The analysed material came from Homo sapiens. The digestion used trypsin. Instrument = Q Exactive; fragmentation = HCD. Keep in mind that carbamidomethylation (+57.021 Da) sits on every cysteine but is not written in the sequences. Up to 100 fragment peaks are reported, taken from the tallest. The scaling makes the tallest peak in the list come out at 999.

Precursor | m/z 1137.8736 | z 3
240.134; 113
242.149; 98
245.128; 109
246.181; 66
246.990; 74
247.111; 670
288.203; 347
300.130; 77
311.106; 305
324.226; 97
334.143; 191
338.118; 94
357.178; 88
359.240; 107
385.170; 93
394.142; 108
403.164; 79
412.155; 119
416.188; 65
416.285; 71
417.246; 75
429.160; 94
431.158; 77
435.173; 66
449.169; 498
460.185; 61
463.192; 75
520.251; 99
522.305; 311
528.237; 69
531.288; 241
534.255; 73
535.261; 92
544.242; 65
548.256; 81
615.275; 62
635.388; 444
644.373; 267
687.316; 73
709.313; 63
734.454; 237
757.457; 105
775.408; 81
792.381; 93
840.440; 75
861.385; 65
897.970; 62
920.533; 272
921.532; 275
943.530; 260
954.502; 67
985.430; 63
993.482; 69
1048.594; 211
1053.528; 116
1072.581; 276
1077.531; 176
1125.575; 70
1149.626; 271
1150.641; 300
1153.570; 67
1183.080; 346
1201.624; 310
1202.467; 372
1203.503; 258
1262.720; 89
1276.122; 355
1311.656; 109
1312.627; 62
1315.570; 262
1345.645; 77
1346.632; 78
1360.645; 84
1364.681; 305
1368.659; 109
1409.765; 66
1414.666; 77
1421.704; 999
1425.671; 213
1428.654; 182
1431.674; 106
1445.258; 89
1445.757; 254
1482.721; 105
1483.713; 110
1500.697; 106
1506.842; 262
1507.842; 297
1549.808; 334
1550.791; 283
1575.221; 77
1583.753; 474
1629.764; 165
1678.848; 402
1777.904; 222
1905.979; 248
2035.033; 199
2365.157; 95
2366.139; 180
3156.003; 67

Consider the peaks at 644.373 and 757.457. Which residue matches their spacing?
Observed difference: 113.084. Matching residue: leucine or isoleucine (L/I). Residue mass: 113.084.

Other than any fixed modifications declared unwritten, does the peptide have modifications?
Yes, report oxidation on M1.

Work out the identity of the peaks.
[(288.203, "y_2 +IR"), (417.246, "y_3 +E"), (531.288, "y_4 +N"), (644.373, "y_5 +L"), (757.457, "y_6 +L"), (943.530, "y_7 +W"), (1072.581, "y_8 +E"), (1201.624, "y_9 +E"), (1364.681, "y_10 +Y"), (1421.704, "y_11 +G"), (1549.808, "y_12 +K"), (775.408, "y_12(2+)"), (1678.848, "y_13 +E"), (1777.904, "y_14 +V"), (1905.979, "y_15 +Q"), (2035.033, "y_16 +E"), (2365.157, "y_19 +GCL"), (1183.080, "y_19(2+)"), (1276.122, "y_20(2+) +W"), (1311.656, "y_21(2+) +A"), (1368.659, "y_22(2+) +N"), (1425.671, "y_23(2+) +N"), (247.111, "b_2 +M(ox)V"), (334.143, "b_3 +S"), (449.169, "b_4 +D"), (861.385, "b_8"), (385.170, "b_4-CH4SO"), (431.158, "b_4-H2O"), (544.242, "b_5-H2O"), (300.130, "internal NNA"), (357.178, "internal EQV"), (403.164, "internal CLE"), (460.185, "internal GCLE")]

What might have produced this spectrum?
M(ox)VSDINNAWGCLEQVEKGYEEWLLNEIR
Posterior probability: 99%

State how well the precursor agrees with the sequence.
The theoretical m/z is 1137.8710, which gives an error of +2.3 ppm.

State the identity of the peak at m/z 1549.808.
Assignment for m/z 1549.808: y_12, i.e. the last 12 residues (KGYEEWLLNEIR), charge 1+.

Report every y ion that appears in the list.
y2, y3, y4, y5, y6, y7, y8, y9, y10, y11, y12, y13, y14, y15, y16, y19, y20, y21, y22 and y23.

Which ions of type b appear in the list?
b2, b3, b4 and b8.